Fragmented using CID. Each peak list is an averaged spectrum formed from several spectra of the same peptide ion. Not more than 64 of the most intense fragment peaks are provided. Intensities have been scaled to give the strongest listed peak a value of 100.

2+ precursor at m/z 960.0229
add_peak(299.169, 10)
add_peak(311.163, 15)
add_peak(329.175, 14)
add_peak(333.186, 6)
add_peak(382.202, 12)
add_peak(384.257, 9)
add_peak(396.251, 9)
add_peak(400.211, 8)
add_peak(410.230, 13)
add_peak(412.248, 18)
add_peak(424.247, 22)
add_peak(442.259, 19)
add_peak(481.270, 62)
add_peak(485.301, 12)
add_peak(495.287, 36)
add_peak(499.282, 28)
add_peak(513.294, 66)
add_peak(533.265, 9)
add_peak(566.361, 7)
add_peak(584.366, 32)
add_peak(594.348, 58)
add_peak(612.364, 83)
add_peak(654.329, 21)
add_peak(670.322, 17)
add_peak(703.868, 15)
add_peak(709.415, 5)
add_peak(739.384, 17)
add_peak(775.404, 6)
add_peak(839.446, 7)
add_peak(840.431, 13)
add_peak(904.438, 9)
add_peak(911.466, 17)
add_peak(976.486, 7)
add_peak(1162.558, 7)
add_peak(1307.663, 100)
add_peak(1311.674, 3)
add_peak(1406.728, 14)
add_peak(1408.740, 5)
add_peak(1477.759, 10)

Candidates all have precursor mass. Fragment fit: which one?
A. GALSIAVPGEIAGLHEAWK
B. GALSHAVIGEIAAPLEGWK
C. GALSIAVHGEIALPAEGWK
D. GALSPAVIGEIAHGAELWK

Chosen: A (GALSIAVPGEIAGLHEAWK).

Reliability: 0.99
Assignments: b4-H2O 311.163 | b4 329.175 | y2 333.186 | b5-H2O 424.247 | b5 442.259 | a6 485.301 | b6-H2O 495.287 | b6 513.294 | y4 533.265 | a7 584.366 | b7-H2O 594.348 | b7 612.364 | y12^2 654.329 | y5 670.322 | y13^2 703.868 | b8 709.415 | y14^2 739.384 | y16^2 839.446 | y7 840.431 | y8 911.466 | y12 1307.663 | y13 1406.728 | y14 1477.759